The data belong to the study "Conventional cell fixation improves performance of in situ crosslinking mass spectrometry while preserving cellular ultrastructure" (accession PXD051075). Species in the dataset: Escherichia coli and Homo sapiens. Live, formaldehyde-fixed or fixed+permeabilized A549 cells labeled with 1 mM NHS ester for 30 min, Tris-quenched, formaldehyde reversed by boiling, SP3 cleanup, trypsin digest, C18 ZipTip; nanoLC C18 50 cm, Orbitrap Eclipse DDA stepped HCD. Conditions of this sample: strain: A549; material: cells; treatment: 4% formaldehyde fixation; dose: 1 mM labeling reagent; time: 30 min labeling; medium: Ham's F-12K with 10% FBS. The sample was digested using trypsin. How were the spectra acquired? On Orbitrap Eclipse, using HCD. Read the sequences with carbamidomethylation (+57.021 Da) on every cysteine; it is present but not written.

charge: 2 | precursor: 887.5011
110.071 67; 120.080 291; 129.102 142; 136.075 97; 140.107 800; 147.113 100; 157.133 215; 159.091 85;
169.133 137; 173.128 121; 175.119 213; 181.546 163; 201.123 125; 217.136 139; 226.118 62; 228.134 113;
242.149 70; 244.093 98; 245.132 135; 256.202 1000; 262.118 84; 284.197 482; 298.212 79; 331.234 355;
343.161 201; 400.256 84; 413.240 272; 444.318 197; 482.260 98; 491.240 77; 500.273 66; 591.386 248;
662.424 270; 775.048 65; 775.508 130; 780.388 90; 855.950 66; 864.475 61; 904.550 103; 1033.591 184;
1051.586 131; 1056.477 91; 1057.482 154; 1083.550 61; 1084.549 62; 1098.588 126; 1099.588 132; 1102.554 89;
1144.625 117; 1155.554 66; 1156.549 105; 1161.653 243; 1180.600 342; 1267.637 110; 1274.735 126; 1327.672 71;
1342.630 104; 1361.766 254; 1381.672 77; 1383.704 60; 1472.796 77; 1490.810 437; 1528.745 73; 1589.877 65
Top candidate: K(+56.03)VESLQEEIAFLK(+56.03)K (prob. 0.90)
Formula: C82H136N18O25 | Precursor error: -2.7 ppm | Bond coverage: 13 of 13 | Protein: Vimentin (VIM, P08670) | Location: 223-236
Peak assignments: 120.080 (immonium F) | 129.102 (y1-H2O) | 147.113 (y1) | 157.133 (a1) | 173.128 (int SL-CO) | 201.123 (int SL) | 242.149 (int LQ) | 256.202 (a2) | 284.197 (b2) | 298.212 (int LK(+56.03)) | 331.234 (y2) | 413.240 (b3) | 444.318 (y3) | 482.260 (b4-H2O) | 500.273 (b4) | 591.386 (y4) | 662.424 (y5) | 775.508 (y6) | 904.550 (y7) | 1033.591 (y8) | 1144.625 (y9-NH3) | 1161.653 (y9) | 1274.735 (y10) | 1361.766 (y11) | 1472.796 (y12-H2O) | 1490.810 (y12) | 1589.877 (y13)